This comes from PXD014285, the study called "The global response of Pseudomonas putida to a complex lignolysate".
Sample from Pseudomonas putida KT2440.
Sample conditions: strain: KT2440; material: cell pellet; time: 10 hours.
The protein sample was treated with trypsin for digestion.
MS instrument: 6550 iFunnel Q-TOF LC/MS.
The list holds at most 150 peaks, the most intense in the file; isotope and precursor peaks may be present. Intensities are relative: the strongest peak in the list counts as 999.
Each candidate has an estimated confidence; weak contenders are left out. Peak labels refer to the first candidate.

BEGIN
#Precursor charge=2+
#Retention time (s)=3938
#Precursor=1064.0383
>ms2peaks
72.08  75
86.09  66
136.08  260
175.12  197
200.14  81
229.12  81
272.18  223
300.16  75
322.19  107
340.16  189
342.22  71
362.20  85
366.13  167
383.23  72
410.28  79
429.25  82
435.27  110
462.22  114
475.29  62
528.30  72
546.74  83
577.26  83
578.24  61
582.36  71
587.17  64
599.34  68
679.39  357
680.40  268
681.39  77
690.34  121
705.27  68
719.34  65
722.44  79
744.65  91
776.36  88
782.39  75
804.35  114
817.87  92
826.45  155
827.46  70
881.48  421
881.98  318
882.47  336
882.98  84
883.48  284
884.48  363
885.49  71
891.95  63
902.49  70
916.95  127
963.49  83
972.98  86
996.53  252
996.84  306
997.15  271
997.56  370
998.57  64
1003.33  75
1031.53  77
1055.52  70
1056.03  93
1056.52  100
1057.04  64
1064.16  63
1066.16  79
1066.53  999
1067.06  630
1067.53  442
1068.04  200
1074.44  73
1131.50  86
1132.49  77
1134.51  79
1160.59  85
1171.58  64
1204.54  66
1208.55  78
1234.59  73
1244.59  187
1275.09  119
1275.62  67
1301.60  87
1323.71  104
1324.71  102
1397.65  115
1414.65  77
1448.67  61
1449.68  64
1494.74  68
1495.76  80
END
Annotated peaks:
y1 175.12
y2 322.19
y3 435.27
y5 679.39
y6 826.45
y11 1323.71
y15++ 881.48
b3 366.13
b6 705.27
b7 804.35
b10 1131.50
b11 1244.59
b12 1301.60
b13 1448.67
a7 776.36
parent-NH3++ 1055.52
internal PNQ 340.16
immonium V 72.08
immonium L/I 86.09
immonium Y 136.08
y5 isotope 680.40
y6 isotope 827.46
y15++ isotope 881.98
y15++ 2nd isotope 882.47
y15++ 3rd isotope 882.98
y11 isotope 1324.71
b13 isotope 1449.68
Best match: SDYPNQVNNVLGFPFIFR, probability 90%
Mods: none | Intensity explained: 33% | Cleavages seen: 10 of 17 | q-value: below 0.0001 | Precursor neutral mass: 2126.062 Da | Order not fixed by the main ion series: S1-Y3, P4-Q6, N8-V10, P14-F15